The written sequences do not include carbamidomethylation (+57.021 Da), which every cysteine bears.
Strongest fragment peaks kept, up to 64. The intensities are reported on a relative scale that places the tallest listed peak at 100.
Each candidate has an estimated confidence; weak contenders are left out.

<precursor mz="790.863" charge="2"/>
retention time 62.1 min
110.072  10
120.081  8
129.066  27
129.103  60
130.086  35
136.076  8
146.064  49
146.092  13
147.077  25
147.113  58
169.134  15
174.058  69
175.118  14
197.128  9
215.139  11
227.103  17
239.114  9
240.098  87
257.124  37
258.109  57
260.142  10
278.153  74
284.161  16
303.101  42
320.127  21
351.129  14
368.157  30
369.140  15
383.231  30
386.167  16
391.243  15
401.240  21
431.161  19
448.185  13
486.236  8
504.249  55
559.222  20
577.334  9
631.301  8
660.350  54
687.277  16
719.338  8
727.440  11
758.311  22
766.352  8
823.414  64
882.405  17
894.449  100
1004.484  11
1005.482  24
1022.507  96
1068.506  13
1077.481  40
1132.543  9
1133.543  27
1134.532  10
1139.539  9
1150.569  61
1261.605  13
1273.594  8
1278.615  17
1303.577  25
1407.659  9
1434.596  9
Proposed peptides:
* (ac)-MEQQQAYRPEMK, firm
Molecular formula: C66H105N19O22S2; Calculated mass: 1579.7123 Da; Intensity explained: 76%; Backbone bonds with an ion: 10 of 11; Protein's organism: Homo sapiens; Measured neutral mass: 1579.711 Da
Assigned peaks: {"y1-H2O": 129.103, "y1-NH3": 130.086, "imm(Y)": 136.076, "a1": 146.064, "y1": 147.113, "b1": 174.058, "internal PE": 227.103, "internal EQ-H2O": 240.098, "internal QQ": 257.124, "internal EQ": 258.109, "y2-H2O": 260.142, "y2": 278.153, "b2": 303.101, "internal EQQ-H2O": 368.157, "internal EQQ": 386.167, "b3": 431.161, "y4-H2O": 486.236, "y4": 504.249, "b4": 559.222, "y10-NH3++": 631.301, "y5": 660.350, "b5": 687.277, "b6": 758.311, "y6": 823.414, "y7": 894.449, "y8-NH3": 1005.482, "y8": 1022.507, "b8": 1077.481, "y9-NH3": 1133.543, "y9": 1150.569, "y10-NH3": 1261.605, "y10": 1278.615, "b10": 1303.577, "y11": 1407.659}

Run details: The material is from Homo sapiens. Sample conditions: material: cell line; strain: OVCAR5. Fragmentation was done with HCD.